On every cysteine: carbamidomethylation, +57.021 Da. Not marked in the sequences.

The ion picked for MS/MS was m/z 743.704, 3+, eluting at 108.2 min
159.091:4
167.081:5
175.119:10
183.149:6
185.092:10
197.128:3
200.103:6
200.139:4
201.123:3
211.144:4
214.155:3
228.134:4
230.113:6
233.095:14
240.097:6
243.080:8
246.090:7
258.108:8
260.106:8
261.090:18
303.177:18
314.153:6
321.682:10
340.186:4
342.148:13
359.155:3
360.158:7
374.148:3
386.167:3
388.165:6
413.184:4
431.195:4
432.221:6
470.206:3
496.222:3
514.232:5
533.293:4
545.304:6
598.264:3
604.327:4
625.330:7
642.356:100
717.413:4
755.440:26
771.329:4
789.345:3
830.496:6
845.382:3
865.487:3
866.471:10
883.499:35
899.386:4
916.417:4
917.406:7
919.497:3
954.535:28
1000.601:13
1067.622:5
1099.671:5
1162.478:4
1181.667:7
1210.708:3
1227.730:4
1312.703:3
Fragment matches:
175.119 → y1+
183.149 → int LP-CO
200.103 → int AQ
200.139 → int NL-CO
211.144 → int LP
228.134 → int NL
230.113 → int TQ
233.095 → a2+
240.097 → int QE-H2O
243.080 → b2-H2O+
246.090 → int MN
258.108 → int QE
260.106 → int QM
261.090 → b2+
303.177 → y2+
321.682 → y5++
340.186 → int PLE
342.148 → b3-H2O+
359.155 → int TQE
360.158 → b3+
374.148 → int QMN
386.167 → int QEQ
413.184 → b4-H2O+
431.195 → b4+
432.221 → y3+
514.232 → b5-H2O+
545.304 → y4+
625.330 → y5-NH3+
642.356 → y5+
755.440 → y6+
771.329 → b7-H2O+
789.345 → b7+
865.487 → y7-H2O+
866.471 → y7-NH3+
883.499 → y7+
899.386 → b8-H2O+
917.406 → b8+
954.535 → y8+
1067.622 → y9+
1162.478 → b10+
1181.667 → y10+
1312.703 → y11+
Peptide call: EMVATQEQMNLAQLPLEQR, probability 99%
PTMs: none
Formula: C93H157N27O32S2
Theoretical neutral mass: 2228.0929 Da
Intensity explained: 81%
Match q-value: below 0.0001
Source protein: NADH dehydrogenase [ubiquinone] 1 beta subcomplex subunit 7 (ndufb7, A0A8C4HX41)
Position in protein: 38-56
Order taken from the database: E1-M2, T5-E7

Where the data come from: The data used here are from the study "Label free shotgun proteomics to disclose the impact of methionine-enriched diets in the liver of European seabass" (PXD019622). Source species: Dicentrarchus labrax. Sample details: material: liver; time: 85 days of feeding. The enzyme used for digestion was trypsin. Instrument used: Q Exactive.